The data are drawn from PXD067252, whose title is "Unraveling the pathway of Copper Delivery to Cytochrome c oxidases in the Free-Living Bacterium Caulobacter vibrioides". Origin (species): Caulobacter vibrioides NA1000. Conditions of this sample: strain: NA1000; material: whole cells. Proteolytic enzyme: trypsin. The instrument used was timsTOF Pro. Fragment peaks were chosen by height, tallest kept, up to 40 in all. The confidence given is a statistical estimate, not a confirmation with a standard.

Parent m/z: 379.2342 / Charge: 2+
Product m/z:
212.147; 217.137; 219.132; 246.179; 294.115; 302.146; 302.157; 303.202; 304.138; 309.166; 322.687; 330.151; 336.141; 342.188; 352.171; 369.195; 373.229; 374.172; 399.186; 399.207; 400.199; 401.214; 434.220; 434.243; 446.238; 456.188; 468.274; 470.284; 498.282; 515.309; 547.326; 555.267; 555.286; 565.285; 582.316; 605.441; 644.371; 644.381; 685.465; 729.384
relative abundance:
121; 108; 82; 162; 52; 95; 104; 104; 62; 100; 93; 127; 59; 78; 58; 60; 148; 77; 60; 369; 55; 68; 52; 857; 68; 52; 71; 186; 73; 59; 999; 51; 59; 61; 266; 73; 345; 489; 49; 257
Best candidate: IPLMGVK [very high]
PTMs: none
Formula: C35H64N8O8S
Calculated mass: 756.4568 Da
Error: -3.9 ppm
From protein: Bacterial ceramide synthase (bcerS, A0A0H3C8X0)
Protein's organism: Caulobacter vibrioides
Observed mass: 756.454 Da
Residues whose order the peaks leave open: V6-K7
Marked peaks: y2 246.179, y3 303.202, y4 434.243, y5 547.326, y6 644.381, y6(2+) 322.687, PLMG internal 399.207